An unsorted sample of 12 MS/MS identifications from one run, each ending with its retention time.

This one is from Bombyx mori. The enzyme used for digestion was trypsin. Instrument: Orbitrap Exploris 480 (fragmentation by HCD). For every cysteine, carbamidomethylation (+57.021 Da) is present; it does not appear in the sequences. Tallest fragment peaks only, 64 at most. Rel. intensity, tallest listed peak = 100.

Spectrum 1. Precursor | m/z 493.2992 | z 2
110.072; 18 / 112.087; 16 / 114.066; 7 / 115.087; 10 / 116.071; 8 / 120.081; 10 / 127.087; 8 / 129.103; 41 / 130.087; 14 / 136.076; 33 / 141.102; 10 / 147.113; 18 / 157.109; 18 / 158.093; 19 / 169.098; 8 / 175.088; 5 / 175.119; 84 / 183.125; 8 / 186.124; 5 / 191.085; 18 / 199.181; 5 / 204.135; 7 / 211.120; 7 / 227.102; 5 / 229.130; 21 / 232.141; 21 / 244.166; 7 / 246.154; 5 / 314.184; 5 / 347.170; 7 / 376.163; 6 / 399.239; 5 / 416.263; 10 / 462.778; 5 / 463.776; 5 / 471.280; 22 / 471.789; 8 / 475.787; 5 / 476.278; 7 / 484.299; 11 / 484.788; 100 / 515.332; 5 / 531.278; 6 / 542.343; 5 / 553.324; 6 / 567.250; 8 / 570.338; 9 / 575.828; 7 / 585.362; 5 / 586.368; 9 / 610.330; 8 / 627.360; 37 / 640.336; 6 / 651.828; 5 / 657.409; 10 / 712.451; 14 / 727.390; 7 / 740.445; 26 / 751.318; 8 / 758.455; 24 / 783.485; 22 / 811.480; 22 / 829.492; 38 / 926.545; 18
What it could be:
#1 RATAAVGLAR, very strong
Fragment assignments: 484.788 -> p-NH3++, 175.119 -> y1, 829.492 -> y9, 627.360 -> b7, 740.445 -> b8, 758.455 -> y8, 811.480 -> b9, 783.485 -> a9, 229.130 -> y2-NH3, 158.093 -> y1-NH3, 157.109 -> y1-H2O, 112.087 -> R-NH3 immonium, 712.451 -> a8, 484.299 -> p-H2O++, 657.409 -> y7, 416.263 -> y4, 586.368 -> y6, 570.338 -> b6, 610.330 -> b7-NH3, 211.120 -> b2-NH3, 515.332 -> y5, 314.184 -> b7++, 542.343 -> a6, 399.239 -> y4-NH3, 246.154 -> y2
RT: 31.9 min

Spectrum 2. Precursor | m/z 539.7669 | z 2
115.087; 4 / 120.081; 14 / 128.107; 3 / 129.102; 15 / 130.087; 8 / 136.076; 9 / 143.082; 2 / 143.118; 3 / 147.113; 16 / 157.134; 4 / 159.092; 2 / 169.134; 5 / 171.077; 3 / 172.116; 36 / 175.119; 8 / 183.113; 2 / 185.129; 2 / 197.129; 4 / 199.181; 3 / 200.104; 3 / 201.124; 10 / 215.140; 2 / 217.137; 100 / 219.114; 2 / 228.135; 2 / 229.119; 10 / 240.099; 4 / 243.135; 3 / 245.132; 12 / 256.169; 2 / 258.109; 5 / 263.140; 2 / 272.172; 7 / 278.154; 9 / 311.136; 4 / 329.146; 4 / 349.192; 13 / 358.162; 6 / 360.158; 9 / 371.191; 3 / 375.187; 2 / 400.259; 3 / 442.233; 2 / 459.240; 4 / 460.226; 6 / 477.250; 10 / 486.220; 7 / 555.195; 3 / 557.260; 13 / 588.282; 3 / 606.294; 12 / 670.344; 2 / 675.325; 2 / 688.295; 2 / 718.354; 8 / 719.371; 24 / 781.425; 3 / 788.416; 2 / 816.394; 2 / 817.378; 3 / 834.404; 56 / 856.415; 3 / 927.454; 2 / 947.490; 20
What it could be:
#1 MLDLEQAMK, very strong
Fragment assignments: 217.137 -> a2, 834.404 -> y7, 719.371 -> y6, 947.490 -> y8, 147.113 -> y1, 129.102 -> y1-H2O, 349.192 -> y3, 606.294 -> y5, 245.132 -> b2, 229.119 -> int(LD), 201.124 -> int(LD-CO), 477.250 -> y4, 360.158 -> b3, 278.154 -> y2, 130.087 -> y1-NH3, 486.220 -> int(DLEQ), 460.226 -> y4-NH3, 358.162 -> int(DLE), 258.109 -> int(EQ), 459.240 -> y4-H2O, 329.146 -> int(EQA), 311.136 -> int(EQA-H2O), 240.099 -> int(EQ-H2O), 588.282 -> y5-H2O, 200.104 -> int(QA), 817.378 -> y7-NH3, 371.191 -> int(LEQ), 243.135 -> int(LE), 442.233 -> int(LEQA), 816.394 -> y7-H2O, 215.140 -> int(LE-CO)
RT: 78.2 min

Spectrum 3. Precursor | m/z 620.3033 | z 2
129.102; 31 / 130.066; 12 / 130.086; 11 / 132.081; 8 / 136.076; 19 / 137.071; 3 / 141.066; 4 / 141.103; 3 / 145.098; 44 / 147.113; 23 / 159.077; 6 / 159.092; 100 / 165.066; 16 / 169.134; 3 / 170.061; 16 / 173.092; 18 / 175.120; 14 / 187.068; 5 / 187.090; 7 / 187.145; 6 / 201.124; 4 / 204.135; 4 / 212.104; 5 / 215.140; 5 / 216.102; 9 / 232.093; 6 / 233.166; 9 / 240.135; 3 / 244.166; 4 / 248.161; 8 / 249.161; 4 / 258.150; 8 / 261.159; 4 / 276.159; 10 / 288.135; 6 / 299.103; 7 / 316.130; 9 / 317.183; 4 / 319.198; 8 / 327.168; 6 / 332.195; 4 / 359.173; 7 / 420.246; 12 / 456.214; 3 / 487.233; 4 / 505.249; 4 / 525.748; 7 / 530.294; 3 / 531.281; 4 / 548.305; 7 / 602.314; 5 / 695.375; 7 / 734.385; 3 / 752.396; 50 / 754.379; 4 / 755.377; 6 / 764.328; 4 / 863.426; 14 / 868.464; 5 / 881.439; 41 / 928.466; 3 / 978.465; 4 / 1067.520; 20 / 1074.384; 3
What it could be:
#1 TAWEGFQTATK, very strong
Fragment assignments: 159.092 -> W immonium, 752.396 -> y7, 145.098 -> a2, 881.439 -> y8, 129.102 -> y1-H2O, 147.113 -> y1, 1067.520 -> y9, 173.092 -> b2, 863.426 -> y8-H2O, 420.246 -> y4, 130.086 -> y1-NH3, 316.130 -> int(WE), 248.161 -> y2, 319.198 -> y3, 525.748 -> y9-NH3++, 695.375 -> y6, 359.173 -> b3, 548.305 -> y5, 288.135 -> int(WE-CO), 531.281 -> y5-NH3, 530.294 -> y5-H2O, 734.385 -> y7-H2O
RT: 62.8 min

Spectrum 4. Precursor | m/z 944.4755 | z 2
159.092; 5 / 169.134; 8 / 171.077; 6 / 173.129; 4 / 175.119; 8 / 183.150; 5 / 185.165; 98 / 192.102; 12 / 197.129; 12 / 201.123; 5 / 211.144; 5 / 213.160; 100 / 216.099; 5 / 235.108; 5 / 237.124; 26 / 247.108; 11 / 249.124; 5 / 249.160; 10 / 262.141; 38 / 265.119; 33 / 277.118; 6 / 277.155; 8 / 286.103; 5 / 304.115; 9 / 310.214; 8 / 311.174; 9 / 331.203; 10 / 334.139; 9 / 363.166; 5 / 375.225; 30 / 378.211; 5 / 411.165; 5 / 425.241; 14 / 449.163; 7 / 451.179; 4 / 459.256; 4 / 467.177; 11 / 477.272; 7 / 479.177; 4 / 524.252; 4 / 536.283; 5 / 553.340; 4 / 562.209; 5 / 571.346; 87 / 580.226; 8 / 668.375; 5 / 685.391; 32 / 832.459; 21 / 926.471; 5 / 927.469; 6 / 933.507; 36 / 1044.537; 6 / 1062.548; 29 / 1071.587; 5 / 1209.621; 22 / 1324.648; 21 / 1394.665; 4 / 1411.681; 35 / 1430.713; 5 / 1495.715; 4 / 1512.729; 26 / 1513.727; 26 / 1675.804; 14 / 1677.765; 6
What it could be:
#1 VLYTSDFETFNPVIDK, very strong
Fragment assignments: 213.160 -> b2, 185.165 -> a2, 571.346 -> y5, 262.141 -> y2, 933.507 -> y8, 1411.681 -> y12, 265.119 -> int(YT), 685.391 -> y6, 375.225 -> y3, 1062.548 -> y9, 1513.727 -> b13, 237.124 -> int(YT-CO), 1512.729 -> y13, 1209.621 -> y10, 1324.648 -> y11, 832.459 -> y7, 1675.804 -> y14, 425.241 -> int(PVID), 197.129 -> int(PV), 467.177 -> int(YTSD), 247.108 -> int(YT-H2O), 249.160 -> int(LY-CO), 311.174 -> int(NPV), 304.115 -> int(TSD), 310.214 -> int(PVI), 169.134 -> int(PV-CO), 277.155 -> int(LY), 477.272 -> b4, 277.118 -> int(FE), 1044.537 -> y9-H2O, 286.103 -> int(TSD-H2O), 249.124 -> int(TF), 363.166 -> int(TFN), 553.340 -> y5-H2O, 1495.715 -> b13-H2O, 479.177 -> int(SDFE)
RT: 101.7 min

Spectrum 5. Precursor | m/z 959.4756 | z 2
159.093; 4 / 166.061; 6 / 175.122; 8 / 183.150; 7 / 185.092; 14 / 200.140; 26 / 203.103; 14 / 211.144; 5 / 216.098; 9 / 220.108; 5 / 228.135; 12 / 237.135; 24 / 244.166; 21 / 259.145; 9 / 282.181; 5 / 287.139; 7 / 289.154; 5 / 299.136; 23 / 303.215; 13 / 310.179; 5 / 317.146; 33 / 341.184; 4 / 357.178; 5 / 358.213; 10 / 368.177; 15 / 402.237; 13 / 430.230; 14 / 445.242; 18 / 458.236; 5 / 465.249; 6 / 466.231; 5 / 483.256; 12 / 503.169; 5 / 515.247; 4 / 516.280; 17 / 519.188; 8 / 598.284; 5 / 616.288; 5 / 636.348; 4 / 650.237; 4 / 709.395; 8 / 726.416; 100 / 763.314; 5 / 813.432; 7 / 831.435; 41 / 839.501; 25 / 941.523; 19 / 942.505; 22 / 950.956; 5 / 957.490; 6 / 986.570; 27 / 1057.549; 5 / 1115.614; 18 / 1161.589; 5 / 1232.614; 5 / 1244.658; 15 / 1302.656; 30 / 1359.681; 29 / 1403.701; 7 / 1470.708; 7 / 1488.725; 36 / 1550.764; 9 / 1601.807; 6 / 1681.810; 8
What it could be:
#1 TTNIEDEEFLPLASNPK, very strong
Fragment assignments: 726.416 -> y7, 1488.725 -> y13, 317.146 -> b3, 1359.681 -> y12, 986.570 -> y9, 200.140 -> int(NI-CO), 839.501 -> y8, 299.136 -> b3-H2O, 244.166 -> y2, 1115.614 -> y10, 445.242 -> y4, 516.280 -> y5, 1244.658 -> y11, 203.103 -> b2, 185.092 -> b2-H2O, 430.230 -> b4, 402.237 -> a4, 483.256 -> int(PLASN), 228.135 -> int(NI), 358.213 -> y3, 216.098 -> int(TN), 709.395 -> y7-NH3, 183.150 -> int(LP-CO), 1470.708 -> y13-H2O, 1601.807 -> y14, 357.178 -> int(NIE), 282.181 -> int(PLA), 211.144 -> int(LP), 289.154 -> a3, 341.184 -> y3-NH3
RT: 93.3 min

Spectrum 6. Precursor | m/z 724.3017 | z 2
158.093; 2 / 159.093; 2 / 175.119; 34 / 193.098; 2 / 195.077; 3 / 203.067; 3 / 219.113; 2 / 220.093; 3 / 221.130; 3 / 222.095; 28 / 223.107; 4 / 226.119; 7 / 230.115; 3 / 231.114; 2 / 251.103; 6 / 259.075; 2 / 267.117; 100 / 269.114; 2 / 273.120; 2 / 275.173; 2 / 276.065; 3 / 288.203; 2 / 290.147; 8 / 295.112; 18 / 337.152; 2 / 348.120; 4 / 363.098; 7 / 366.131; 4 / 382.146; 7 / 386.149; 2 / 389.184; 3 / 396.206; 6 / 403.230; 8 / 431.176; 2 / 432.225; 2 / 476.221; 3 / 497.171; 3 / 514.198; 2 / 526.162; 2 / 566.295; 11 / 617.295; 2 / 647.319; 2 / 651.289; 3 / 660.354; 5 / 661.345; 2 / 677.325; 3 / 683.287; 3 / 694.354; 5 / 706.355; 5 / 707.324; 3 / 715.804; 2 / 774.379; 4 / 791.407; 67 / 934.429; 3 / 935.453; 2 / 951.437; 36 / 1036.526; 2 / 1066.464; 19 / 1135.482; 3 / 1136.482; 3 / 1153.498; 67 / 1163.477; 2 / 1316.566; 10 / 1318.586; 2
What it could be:
#1 MYSDCPQYLDR, very strong
Fragment assignments: 267.117 -> a2, 791.407 -> y6, 1153.498 -> y9, 951.437 -> y7, 175.119 -> y1, 1066.464 -> y8, 295.112 -> b2, 566.295 -> y4, 1316.566 -> y10, 403.230 -> y3, 290.147 -> y2, 382.146 -> b3, 363.098 -> int(SDC), 226.119 -> int(PQ), 396.206 -> y6++, 251.103 -> int(YS), 694.354 -> y5, 223.107 -> int(YS-CO), 366.131 -> int(YSD), 348.120 -> int(YSD-H2O), 774.379 -> y6-NH3, 476.221 -> y7++, 497.171 -> b4, 1136.482 -> y9-H2O M+1, 1135.482 -> y9-H2O, 389.184 -> int(PQY), 276.065 -> int(DC), 203.067 -> int(SD), 677.325 -> y5-NH3, 617.295 -> int(PQYLD), 158.093 -> y1-NH3, 386.149 -> int(CPQ), 273.120 -> y2-NH3, 526.162 -> int(YSDC)
RT: 55.2 min

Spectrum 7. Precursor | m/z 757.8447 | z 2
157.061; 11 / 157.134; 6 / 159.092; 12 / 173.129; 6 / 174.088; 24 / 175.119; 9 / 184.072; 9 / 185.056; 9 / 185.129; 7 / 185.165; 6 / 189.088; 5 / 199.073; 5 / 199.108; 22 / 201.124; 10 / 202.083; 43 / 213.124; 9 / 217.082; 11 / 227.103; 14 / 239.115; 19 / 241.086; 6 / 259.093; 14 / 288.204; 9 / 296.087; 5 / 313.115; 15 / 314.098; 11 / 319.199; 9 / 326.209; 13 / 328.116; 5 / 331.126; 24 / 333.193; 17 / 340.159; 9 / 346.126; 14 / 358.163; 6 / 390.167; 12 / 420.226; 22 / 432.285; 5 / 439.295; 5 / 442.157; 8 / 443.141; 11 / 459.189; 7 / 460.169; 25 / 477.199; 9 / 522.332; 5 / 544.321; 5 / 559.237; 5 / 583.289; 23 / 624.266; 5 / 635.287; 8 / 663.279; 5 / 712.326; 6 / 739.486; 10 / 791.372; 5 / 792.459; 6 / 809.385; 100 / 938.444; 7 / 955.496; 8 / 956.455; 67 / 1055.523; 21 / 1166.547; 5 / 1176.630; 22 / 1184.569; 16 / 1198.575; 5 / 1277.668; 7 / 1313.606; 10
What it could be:
#1 NSEEVFPEYSWK, very strong
Fragment assignments: 809.385 -> y6, 956.455 -> y7, 202.083 -> b2, 460.169 -> b4, 331.126 -> b3, 174.088 -> a2, 583.289 -> y4, 420.226 -> y3, 199.108 -> int(PE-CO), 1055.523 -> y8, 333.193 -> y2, 1184.569 -> y9, 313.115 -> b3-H2O, 227.103 -> int(PE), 259.093 -> int(EE), 346.126 -> int(SEE), 390.167 -> int(PEY), 159.092 -> W immonium, 314.098 -> b3-NH3, 217.082 -> int(SE), 443.141 -> b4-NH3, 1313.606 -> y10, 477.199 -> int(PEYS), 184.072 -> b2-H2O, 185.056 -> b2-NH3, 442.157 -> b4-H2O, 938.444 -> y7-H2O, 358.163 -> int(EEV), 712.326 -> y5, 328.116 -> int(SEE-H2O), 791.372 -> y6-H2O, 559.237 -> b5, 1166.547 -> y9-H2O, 189.088 -> int(SE-CO), 199.073 -> int(SE-H2O), 663.279 -> int(PEYSW)
RT: 83.4 min

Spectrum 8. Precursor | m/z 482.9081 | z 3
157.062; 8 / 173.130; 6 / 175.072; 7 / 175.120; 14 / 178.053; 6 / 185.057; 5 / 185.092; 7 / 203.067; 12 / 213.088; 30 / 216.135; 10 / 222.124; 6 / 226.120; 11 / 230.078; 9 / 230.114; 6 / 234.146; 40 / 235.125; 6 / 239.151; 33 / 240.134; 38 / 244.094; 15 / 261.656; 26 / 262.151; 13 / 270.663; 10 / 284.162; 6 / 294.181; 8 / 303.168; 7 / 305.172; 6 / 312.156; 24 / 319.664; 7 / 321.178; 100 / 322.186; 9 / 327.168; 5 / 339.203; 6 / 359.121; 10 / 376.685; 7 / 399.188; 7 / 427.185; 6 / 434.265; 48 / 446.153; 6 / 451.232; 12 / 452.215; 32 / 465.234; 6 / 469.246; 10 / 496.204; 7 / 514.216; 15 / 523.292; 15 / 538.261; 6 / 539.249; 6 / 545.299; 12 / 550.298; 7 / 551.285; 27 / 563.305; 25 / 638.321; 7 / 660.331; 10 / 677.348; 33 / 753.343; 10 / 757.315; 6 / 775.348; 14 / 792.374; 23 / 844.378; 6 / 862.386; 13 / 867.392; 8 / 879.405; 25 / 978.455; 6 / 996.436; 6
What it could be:
#1 QKPDVSDNEISSK, very strong
Fragment assignments: 321.178 -> y3, 434.265 -> y4, 234.146 -> y2, 240.134 -> b2-NH3, 239.151 -> b2-H2O, 677.348 -> y6, 452.215 -> b4-NH3, 213.088 -> int(PD), 551.285 -> b5-NH3, 879.405 -> y8, 563.305 -> y5, 312.156 -> int(PDV), 792.374 -> y7, 244.094 -> int(NE), 514.216 -> int(PDVSD), 775.348 -> y7-NH3, 862.386 -> y8-NH3, 545.299 -> y5-H2O, 451.232 -> b4-H2O, 203.067 -> int(SD), 226.120 -> b4-H2O++, 469.246 -> b4, 216.135 -> y2-H2O, 359.121 -> int(DNE), 753.343 -> b7-NH3, 230.078 -> int(DN), 157.062 -> int(SS-H2O), 867.392 -> b8-NH3, 550.298 -> b5-H2O, 638.321 -> b6-NH3, 185.092 -> int(PD-CO), 319.664 -> b6-NH3++, 175.072 -> int(SS), 303.168 -> y3-H2O, 376.685 -> b7-H2O++, 399.188 -> int(PDVS), 235.125 -> b4++, 446.153 -> int(SDNE), 996.436 -> b9-NH3, 185.057 -> int(SD-H2O)
RT: 30.3 min

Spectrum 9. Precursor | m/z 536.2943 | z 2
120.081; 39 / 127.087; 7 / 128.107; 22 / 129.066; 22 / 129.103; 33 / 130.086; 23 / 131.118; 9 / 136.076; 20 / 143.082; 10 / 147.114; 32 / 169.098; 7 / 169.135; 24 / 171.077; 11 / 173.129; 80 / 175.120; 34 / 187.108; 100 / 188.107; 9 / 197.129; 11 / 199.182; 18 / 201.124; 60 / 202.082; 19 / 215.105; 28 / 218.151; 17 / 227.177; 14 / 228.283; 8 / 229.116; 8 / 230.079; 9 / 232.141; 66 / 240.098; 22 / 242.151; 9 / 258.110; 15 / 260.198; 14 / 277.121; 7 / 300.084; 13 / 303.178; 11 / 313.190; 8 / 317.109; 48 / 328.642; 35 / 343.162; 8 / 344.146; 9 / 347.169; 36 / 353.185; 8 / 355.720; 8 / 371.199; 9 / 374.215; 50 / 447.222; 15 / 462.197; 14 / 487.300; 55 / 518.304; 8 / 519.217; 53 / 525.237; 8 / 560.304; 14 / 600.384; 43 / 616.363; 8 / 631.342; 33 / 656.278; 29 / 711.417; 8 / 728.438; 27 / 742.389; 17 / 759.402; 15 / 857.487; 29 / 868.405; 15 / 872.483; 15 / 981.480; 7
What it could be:
#1 DVEQLIAAGR, very strong
Fragment assignments: 187.108 -> a2, 232.141 -> y2, 487.300 -> y5, 374.215 -> y4, 600.384 -> y6, 175.120 -> y1, 857.487 -> y8, 215.105 -> b2, 728.438 -> y7, 303.178 -> y3, 344.146 -> b3, 313.190 -> int(IAAG), 711.417 -> y7-NH3
RT: 76.1 min

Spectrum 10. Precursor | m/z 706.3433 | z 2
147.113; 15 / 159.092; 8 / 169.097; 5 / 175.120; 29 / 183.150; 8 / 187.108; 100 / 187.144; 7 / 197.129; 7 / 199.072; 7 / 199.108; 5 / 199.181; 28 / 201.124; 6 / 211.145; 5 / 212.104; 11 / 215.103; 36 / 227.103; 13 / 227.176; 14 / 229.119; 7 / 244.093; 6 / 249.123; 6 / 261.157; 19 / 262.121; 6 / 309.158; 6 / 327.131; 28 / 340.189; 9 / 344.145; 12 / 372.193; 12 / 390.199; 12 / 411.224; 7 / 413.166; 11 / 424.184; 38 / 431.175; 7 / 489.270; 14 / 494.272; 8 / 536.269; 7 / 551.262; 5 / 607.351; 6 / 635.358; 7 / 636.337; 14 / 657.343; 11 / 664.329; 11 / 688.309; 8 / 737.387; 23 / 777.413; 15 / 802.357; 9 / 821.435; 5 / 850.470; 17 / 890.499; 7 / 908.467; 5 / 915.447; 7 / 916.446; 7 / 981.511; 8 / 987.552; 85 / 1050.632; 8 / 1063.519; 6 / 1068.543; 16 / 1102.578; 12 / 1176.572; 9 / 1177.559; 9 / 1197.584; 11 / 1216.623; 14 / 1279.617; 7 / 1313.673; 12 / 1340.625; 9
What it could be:
#1 DVESMLTFVENK, very strong
Fragment assignments: 187.108 -> a2, 215.103 -> b2, 737.387 -> y6, 261.157 -> y2, 850.470 -> y7, 1068.543 -> y9, 147.113 -> y1, 636.337 -> y5, 489.270 -> y4, 390.199 -> y3, 344.145 -> b3, 413.166 -> b4-H2O, 1197.584 -> y10, 981.511 -> y8, 431.175 -> b4, 1279.617 -> y11-NH3
RT: 105.8 min

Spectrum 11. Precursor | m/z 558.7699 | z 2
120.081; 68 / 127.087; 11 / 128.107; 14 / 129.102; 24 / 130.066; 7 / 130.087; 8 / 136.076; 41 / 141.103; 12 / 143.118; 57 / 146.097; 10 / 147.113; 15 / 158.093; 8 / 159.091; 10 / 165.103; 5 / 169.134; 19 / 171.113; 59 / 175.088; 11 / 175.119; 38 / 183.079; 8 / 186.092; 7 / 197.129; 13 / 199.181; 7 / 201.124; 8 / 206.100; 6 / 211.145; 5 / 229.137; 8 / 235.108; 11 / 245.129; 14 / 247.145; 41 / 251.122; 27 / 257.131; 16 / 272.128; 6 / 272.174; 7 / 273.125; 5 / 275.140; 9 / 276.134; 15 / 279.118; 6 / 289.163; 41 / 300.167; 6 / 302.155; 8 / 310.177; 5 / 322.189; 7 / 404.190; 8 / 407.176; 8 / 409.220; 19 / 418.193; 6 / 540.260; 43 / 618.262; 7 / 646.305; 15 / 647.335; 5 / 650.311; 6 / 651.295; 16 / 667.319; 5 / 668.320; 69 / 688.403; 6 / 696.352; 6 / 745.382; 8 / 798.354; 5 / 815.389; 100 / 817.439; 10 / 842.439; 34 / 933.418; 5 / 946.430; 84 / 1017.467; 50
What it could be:
#1 VAMFQMSFR, very strong
Fragment assignments: 815.389 -> y6, 946.430 -> y7, 668.320 -> y5, 120.081 -> F immonium, 171.113 -> b2, 143.118 -> a2, 1017.467 -> y8, 540.260 -> y4, 175.119 -> y1, 251.122 -> int(MF-CO), 409.220 -> y3, 651.295 -> y5-NH3, 276.134 -> int(FQ), 235.108 -> int(SF), 407.176 -> int(MFQ), 302.155 -> b3, 158.093 -> y1-NH3, 322.189 -> y2, 650.311 -> y5-H2O, 279.118 -> int(MF)
RT: 91.0 min

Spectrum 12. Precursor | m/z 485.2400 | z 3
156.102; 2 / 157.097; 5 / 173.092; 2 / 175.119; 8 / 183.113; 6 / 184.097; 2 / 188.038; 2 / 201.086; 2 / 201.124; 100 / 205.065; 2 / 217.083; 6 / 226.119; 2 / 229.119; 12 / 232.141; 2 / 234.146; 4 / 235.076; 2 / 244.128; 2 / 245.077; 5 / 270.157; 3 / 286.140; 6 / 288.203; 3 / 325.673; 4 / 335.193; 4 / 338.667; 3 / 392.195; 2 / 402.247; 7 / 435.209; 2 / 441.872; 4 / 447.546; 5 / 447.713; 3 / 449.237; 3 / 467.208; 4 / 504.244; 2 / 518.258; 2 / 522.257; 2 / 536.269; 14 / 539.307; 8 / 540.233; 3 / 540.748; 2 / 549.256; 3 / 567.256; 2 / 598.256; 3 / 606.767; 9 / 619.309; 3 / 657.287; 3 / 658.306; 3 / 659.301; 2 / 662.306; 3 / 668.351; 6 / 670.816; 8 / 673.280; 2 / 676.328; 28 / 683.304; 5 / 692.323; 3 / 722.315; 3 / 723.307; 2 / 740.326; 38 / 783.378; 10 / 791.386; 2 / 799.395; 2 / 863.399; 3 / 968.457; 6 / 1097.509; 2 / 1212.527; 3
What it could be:
#1 IKDEGQDEHNIR, very strong
Fragment assignments: 783.378 -> y6, 606.767 -> y10++, 670.816 -> y11++, 175.119 -> y1, 539.307 -> y4, 402.247 -> y3, 968.457 -> y8, 668.351 -> y5, 447.546 -> y11+++, 325.673 -> y5-H2O++, 549.256 -> y9++, 270.157 -> y4++, 288.203 -> y2, 598.256 -> y10-NH3++, 662.306 -> y11-NH3++, 447.713 -> y7-NH3++, 1212.527 -> y10, 392.195 -> y6++, 1097.509 -> y9
Another precursor seems to contribute: DLGM[Oxidation]SNTSK (2+, m/z 484.72): 229.119 -> b2, 234.146 -> y2, 286.140 -> b3, 335.193 -> y3, 449.237 -> y4, 536.269 -> y5, 683.304 -> y6, 740.326 -> y7
RT: 20.8 min